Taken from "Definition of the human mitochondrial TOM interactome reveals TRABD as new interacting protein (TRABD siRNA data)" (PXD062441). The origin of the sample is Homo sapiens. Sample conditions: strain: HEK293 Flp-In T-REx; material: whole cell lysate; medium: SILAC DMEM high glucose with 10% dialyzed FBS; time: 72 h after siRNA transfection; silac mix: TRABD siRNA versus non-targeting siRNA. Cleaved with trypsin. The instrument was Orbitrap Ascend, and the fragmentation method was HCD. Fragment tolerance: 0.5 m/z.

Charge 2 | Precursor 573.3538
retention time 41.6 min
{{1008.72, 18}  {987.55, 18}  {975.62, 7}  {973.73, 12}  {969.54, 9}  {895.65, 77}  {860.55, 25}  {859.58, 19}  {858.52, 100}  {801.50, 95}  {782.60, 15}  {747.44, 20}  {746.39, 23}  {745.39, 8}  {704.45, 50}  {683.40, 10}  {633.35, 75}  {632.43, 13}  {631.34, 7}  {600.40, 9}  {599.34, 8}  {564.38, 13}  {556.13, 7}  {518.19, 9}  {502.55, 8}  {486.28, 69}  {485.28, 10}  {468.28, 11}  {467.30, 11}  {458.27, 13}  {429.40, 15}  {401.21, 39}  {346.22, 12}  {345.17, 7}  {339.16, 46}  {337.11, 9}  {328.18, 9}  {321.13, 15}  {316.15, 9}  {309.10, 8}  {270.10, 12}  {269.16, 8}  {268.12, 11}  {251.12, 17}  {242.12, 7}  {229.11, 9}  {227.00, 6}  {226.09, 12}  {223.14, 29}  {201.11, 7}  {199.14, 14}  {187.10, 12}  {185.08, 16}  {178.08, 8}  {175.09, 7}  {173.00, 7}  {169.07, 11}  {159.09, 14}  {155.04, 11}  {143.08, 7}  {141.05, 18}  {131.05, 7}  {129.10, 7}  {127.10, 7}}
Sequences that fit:
* HILVSQGLIR(+10.01) (90%)
Mods: a heavy SILAC label on R10; Matched intensity: 18%; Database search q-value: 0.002; Taxon: Homo sapiens; Residues whose order the peaks leave open: S5-Q6, G7-I9
Assigned peaks:
185.08 → y1
223.14 → a2
251.12 → b2
346.22 → b3-H2O
468.28 → y4
564.38 → precursor-H2O 2+
683.40 → y6
782.60 → y7
895.65 → y8
1008.72 → y9